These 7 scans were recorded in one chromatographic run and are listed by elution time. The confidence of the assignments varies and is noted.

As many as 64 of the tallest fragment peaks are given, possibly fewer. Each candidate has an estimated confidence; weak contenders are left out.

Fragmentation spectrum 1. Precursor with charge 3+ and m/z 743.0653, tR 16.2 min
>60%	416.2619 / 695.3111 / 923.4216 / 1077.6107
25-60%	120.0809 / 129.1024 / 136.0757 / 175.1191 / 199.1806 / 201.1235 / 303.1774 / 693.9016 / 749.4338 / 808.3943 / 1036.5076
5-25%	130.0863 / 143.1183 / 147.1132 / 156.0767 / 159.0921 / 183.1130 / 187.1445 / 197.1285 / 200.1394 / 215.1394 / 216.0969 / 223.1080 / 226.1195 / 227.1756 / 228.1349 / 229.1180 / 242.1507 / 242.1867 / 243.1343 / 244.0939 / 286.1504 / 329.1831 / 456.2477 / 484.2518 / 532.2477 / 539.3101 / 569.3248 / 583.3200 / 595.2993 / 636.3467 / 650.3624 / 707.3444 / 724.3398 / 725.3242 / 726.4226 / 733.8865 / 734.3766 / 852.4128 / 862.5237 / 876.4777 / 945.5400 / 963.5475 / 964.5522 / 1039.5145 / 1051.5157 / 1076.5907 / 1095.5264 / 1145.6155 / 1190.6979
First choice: IIASHQVLTGGIIDIYNDQR selected as M+1
Probability correct: 0.99
Molecular formula: C98H160N28O31
Share of listed intensity explained: 58%
Backbone bonds with an ion: 11 of 19
Measured neutral mass: 2226.174 Da (M+1 peak)
Fragment assignments: 136.0757 -> imm(Y); 175.1191 -> y1; 187.1445 -> internal LT-CO; 197.1285 -> internal LT-H2O; 199.1806 -> a2; 200.1394 -> internal QV-CO; 201.1235 -> internal ID-CO; 215.1394 -> internal LT; 216.0969 -> internal TGG; 227.1756 -> b2; 228.1349 -> internal QV; 229.1180 -> internal ID; 244.0939 -> internal DQ; 286.1504 -> y2-NH3; 303.1774 -> y2; 329.1831 -> internal LTGG; 532.2477 -> y4; 539.3101 -> b11++; 595.2993 -> y10-NH3++; 650.3624 -> b6; 695.3111 -> y5; 749.4338 -> b7; 808.3943 -> y6; 923.4216 -> y7; 1036.5076 -> y8; 1077.6107 -> b11; 1190.6979 -> b12

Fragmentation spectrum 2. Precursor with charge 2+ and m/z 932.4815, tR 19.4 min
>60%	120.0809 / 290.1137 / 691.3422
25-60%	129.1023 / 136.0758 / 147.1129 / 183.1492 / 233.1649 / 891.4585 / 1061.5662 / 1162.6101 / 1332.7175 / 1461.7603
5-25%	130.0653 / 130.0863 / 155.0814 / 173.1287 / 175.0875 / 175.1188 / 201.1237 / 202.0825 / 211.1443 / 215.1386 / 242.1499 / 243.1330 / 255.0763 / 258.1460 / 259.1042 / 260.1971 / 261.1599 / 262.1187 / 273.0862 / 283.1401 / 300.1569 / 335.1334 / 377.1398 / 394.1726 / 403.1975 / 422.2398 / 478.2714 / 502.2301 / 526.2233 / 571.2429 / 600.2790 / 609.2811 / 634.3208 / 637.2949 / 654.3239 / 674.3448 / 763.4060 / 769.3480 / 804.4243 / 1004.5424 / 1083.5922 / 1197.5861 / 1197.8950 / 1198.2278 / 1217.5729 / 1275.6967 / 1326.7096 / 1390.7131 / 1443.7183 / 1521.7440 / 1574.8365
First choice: SW[Oxidation]IEGLTGLSIGPDFQK
Probability correct: 0.75
Measured neutral mass: 1862.948 Da
Fragment assignments: 120.0809 -> imm(F); 129.1023 -> y1-H2O; 130.0863 -> y1-NH3; 147.1129 -> y1; 155.0814 -> internal GP; 173.1287 -> internal LS-CO; 201.1237 -> internal LS; 215.1386 -> internal LT; 243.1330 -> internal IE; 258.1460 -> y2-NH3; 262.1187 -> a2; 290.1137 -> b2; 300.1569 -> internal IEG; 403.1975 -> b3; 422.2398 -> y3; 502.2301 -> internal W[Oxidation]IEG; 634.3208 -> y5; 691.3422 -> y6; 804.4243 -> y7; 891.4585 -> y8; 1004.5424 -> y9; 1061.5662 -> y10; 1162.6101 -> y11; 1275.6967 -> y12; 1332.7175 -> y13; 1461.7603 -> y14; 1574.8365 -> y15

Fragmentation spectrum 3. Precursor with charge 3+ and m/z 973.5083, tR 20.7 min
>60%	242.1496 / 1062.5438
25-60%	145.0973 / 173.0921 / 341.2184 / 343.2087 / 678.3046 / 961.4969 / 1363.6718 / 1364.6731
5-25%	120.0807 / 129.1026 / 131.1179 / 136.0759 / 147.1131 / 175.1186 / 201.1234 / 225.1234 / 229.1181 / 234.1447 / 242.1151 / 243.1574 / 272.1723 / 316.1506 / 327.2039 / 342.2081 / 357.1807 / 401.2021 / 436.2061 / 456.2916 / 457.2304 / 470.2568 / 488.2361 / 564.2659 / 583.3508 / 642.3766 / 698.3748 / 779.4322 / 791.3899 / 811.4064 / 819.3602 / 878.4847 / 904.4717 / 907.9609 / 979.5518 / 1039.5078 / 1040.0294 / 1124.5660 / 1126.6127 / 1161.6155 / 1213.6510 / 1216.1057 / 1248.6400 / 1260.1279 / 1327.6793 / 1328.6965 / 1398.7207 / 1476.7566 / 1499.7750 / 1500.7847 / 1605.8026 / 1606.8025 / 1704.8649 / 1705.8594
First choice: TELADKVSKLQ[Deamidated]VELDSVTGLLNQSDSK
Probability correct: 0.45
Other contenders: TELADKVSKLQVELDSVTGLLNQSDSK selected as M+1 (0.40)
Either deamidation, or the instrument picked a heavier isotope.
Measured neutral mass: 2917.503 Da
Fragment assignments (first sequence): 129.1026 -> y1-H2O; 147.1131 -> y1; 234.1447 -> y2; 316.1506 -> internal LDS; 341.2184 -> internal LLN; 436.2061 -> y4; 457.2304 -> internal VELD; 564.2659 -> y5; 678.3046 -> y6; 791.3899 -> y7; 904.4717 -> y8; 961.4969 -> y9; 1062.5438 -> y10; 1161.6155 -> y11; 1248.6400 -> y12; 1363.6718 -> y13; 1364.6731 -> y13 iso1; 1476.7566 -> y14; 1605.8026 -> y15; 1606.8025 -> y15 iso1; 1704.8649 -> y16; 1705.8594 -> y16 iso1

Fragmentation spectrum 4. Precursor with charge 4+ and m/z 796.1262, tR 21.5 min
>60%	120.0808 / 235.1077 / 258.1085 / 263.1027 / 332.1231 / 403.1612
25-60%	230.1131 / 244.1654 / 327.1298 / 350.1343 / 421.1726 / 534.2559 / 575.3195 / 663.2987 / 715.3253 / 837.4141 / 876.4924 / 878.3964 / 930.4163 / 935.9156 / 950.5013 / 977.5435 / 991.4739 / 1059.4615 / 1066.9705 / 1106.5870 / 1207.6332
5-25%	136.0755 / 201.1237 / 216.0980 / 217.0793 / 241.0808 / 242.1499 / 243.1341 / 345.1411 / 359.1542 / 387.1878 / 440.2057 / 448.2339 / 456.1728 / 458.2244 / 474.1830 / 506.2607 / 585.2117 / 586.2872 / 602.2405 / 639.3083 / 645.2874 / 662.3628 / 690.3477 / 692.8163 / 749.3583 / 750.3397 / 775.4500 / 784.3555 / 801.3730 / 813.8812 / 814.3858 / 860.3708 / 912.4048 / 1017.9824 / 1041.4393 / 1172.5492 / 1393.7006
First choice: SVDHSLPRS[Phospho]PVELEEDFDVIFDPYAPK
Probability correct: 0.85
Other contenders: SVDHSIPRS[Phospho]PVELEEDFDVIFDPYAPK (0.10)
These differ only by I and L, which have the same mass.
Molecular formula: C141H210N33O49P
Share of listed intensity explained: 29%
Backbone bonds with an ion: 13 of 26
Measured neutral mass: 3180.476 Da
Fragment assignments (first sequence): 120.0808 -> imm(F); 136.0755 -> imm(Y); 244.1654 -> y2; 575.3195 -> y5; 639.3083 -> b6; 690.3477 -> y6; 692.8163 -> b12++; 749.3583 -> b13++; 813.8812 -> b14++; 814.3858 -> b14++ iso1; 837.4141 -> y7; 878.3964 -> b15++; 935.9156 -> b16++; 950.5013 -> y8; 1017.9824 -> b18-H3PO4++; 1059.4615 -> b9; 1066.9705 -> b18++

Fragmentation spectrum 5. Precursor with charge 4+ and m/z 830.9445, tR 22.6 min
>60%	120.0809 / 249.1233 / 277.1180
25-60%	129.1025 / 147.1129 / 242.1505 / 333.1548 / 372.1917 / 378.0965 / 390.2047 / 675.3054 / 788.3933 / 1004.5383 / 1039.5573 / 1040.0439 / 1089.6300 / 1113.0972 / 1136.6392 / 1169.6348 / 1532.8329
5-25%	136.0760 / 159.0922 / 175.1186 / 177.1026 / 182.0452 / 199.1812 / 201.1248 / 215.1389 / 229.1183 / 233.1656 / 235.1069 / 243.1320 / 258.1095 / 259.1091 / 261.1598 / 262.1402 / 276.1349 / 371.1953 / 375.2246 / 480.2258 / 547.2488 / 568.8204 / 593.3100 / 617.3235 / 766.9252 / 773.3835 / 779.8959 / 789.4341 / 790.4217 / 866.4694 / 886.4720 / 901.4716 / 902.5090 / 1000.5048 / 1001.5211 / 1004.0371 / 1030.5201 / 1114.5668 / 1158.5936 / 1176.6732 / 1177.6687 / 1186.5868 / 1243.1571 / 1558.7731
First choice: EFLLGFQFIFASMQKPEGLPHITDVVLDK selected as M+1
Probability correct: 0.98
Molecular formula: C157H239N35O42S
Share of listed intensity explained: 58%
Backbone bonds with an ion: 14 of 28
Measured neutral mass: 3319.749 Da (M+1 peak)
Fragment assignments: 120.0809 -> imm(F); 129.1025 -> y1-H2O; 147.1129 -> y1; 201.1248 -> internal LD-CO; 215.1389 -> internal IT; 229.1183 -> internal LD; 233.1656 -> internal FL-CO; 249.1233 -> a2; 259.1091 -> b2-H2O; 261.1598 -> internal FL; 262.1402 -> y2; 276.1349 -> internal FQ; 277.1180 -> b2; 333.1548 -> internal GFQ; 372.1917 -> b3-H2O; 375.2246 -> y3; 390.2047 -> b3; 480.2258 -> internal GFQF; 568.8204 -> y10++; 766.9252 -> y14++; 789.4341 -> y7; 886.4720 -> y16-NH3++; 902.5090 -> y8; 1004.0371 -> y18++; 1004.5383 -> y18++ iso1; 1039.5573 -> y19++; 1113.0972 -> y20++; 1136.6392 -> y10; 1169.6348 -> y21++; 1243.1571 -> y22++; 1532.8329 -> y14

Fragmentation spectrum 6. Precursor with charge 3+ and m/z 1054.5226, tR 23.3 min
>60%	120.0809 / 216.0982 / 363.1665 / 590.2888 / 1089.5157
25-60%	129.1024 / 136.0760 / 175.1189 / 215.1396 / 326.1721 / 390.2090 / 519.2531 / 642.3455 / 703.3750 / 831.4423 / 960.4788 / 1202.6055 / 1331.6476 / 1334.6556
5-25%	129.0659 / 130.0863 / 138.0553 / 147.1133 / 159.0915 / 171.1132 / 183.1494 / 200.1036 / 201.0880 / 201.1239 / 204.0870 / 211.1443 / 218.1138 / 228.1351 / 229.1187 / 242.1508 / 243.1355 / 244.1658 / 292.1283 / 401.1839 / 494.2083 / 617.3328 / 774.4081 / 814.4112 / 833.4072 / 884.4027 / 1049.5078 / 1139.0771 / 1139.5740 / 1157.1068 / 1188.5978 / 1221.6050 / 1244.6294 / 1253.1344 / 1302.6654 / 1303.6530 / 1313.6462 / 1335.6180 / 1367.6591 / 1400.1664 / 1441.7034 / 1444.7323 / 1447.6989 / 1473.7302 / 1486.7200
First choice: TNFMYQVDTLKDM[Oxidation]LLELEEQLAESQR selected as M+1
Probability correct: 0.65
Other contenders: TNFMYQ[Deamidated]VDTLKDM[Oxidation]LLELEEQLAESQR (0.25)
Either deamidation, or the instrument picked a heavier isotope.
Measured neutral mass: 3160.546 Da (M+1 peak)
Fragment assignments (first sequence): 120.0809 -> imm(F); 136.0760 -> imm(Y); 175.1189 -> y1; 201.0880 -> internal AE; 215.1396 -> internal TL; 216.0982 -> b2; 228.1351 -> internal QV; 242.1508 -> internal QL; 243.1355 -> internal LE; 292.1283 -> internal YQ; 363.1665 -> b3; 390.2090 -> y3; 494.2083 -> b4; 519.2531 -> y4; 590.2888 -> y5; 703.3750 -> y6; 814.4112 -> y7-NH3; 831.4423 -> y7; 884.4027 -> b7; 960.4788 -> y8; 1089.5157 -> y9; 1139.0771 -> y19++; 1139.5740 -> y19++ iso1; 1188.5978 -> y20++; 1202.6055 -> y10; 1313.6462 -> y11-H2O; 1331.6476 -> y11; 1444.7323 -> y12

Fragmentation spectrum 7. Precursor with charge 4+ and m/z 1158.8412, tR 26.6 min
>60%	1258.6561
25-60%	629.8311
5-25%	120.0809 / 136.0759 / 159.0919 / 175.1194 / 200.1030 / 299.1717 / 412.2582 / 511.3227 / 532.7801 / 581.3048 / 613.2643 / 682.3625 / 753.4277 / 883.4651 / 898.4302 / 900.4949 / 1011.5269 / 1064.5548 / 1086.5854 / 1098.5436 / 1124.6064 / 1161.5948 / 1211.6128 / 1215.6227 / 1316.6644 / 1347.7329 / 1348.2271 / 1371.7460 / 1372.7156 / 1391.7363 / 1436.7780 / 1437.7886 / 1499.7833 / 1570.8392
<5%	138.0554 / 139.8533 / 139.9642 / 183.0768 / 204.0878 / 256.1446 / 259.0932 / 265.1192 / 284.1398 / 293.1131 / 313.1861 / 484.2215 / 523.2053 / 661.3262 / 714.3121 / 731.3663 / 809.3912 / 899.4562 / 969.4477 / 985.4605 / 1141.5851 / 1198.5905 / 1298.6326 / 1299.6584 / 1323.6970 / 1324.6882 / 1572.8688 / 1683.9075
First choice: AQVLVNQFWETYEELSPWAEETLALIAQLPPPAVDHEQLR selected as M+1
Probability correct: 0.90
Molecular formula: C213H320N52O64
Share of listed intensity explained: 78%
Backbone bonds with an ion: 19 of 39
Measured neutral mass: 4631.336 Da (M+1 peak)
Fragment assignments: 120.0809 -> imm(F); 136.0759 -> imm(Y); 159.0919 -> imm(W); 175.1194 -> y1; 183.0768 -> b2-NH3; 200.1030 -> b2; 256.1446 -> internal PW-CO; 259.0932 -> internal EE; 265.1192 -> internal TY; 284.1398 -> internal PW; 293.1131 -> internal YE; 299.1717 -> b3; 313.1861 -> internal IAQ; 412.2582 -> b4; 484.2215 -> internal PWAE; 511.3227 -> b5; 523.2053 -> internal ETYE; 532.7801 -> y9++; 581.3048 -> y10++; 613.2643 -> internal PWAEE; 629.8311 -> y11++; 682.3625 -> y5; 714.3121 -> internal PWAEET; 753.4277 -> b7; 883.4651 -> b8-NH3; 900.4949 -> b8; 1064.5548 -> y9; 1086.5854 -> b9; 1161.5948 -> y10; 1198.5905 -> b10-NH3; 1215.6227 -> b10; 1258.6561 -> y11; 1299.6584 -> b11-NH3; 1316.6644 -> b11; 1347.7329 -> y24++; 1348.2271 -> y24++ iso1; 1371.7460 -> y12; 1499.7833 -> y13; 1570.8392 -> y14; 1683.9075 -> y15

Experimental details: Single run from the rat cardiomyoblast cell line H9c2, labelled GA. Recorded for this sample: strain: H9c2. Cleavage enzyme: trypsin. The technique used to fragment the peptides was HCD.